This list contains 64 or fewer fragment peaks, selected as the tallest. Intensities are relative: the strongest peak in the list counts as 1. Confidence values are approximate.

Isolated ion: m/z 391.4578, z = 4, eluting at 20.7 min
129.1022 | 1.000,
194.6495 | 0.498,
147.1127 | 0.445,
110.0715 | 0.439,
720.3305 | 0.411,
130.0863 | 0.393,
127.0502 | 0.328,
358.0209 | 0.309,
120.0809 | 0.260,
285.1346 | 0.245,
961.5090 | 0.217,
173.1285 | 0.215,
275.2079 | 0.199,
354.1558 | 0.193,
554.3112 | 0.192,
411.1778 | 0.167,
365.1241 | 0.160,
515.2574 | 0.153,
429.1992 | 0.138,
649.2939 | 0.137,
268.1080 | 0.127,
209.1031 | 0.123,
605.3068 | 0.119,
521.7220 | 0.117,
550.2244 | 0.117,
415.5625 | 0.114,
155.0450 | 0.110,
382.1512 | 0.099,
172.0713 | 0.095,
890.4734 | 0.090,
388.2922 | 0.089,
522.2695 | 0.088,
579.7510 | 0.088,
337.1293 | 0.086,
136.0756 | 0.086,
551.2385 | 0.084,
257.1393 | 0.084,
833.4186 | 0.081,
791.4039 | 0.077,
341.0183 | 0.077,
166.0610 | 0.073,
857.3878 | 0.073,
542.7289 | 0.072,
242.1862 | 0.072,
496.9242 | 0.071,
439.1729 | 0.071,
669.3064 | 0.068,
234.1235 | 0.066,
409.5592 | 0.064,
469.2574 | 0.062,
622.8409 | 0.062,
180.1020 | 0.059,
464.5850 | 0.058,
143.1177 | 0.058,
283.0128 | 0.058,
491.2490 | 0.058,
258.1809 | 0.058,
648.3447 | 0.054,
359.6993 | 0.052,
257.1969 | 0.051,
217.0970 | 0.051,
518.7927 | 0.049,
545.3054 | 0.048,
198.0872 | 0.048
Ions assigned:
147.11  y1
275.21  y2
388.29  y3
194.65  y3++
469.26  y7++
518.79  y8++
554.31  y9++
622.84  y10++
415.56  y10+++
464.59  y11+++
172.07  b2
129.10  y1-H2O
130.09  y1-NH3
257.20  y2-H2O
258.18  y2-NH3
545.31  y9-H2O++
155.05  b2-NH3
439.17  b4-NH3
579.75  b10-NH3++
550.22  internal-YRDD
110.07  imm. H
120.08  imm. F
136.08  imm. Y
First choice: GNFHAVYRDDLKK
Match confidence: 0.99
Modified residues: none
Mass error: +1.3 ppm
Bonds covered: 8 of 12
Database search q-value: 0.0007
Taxon: Homo sapiens
Observed mass: 1561.802 Da
Residues the ladder does not order: G1-N2, Y7-D10

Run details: Derived from Homo sapiens. Experimental condition: material: buccal epithelial cells; clinical group: schizophrenia. Digestion enzyme: trypsin. Spectra were recorded on Q Exactive HF-X using HCD fragmentation.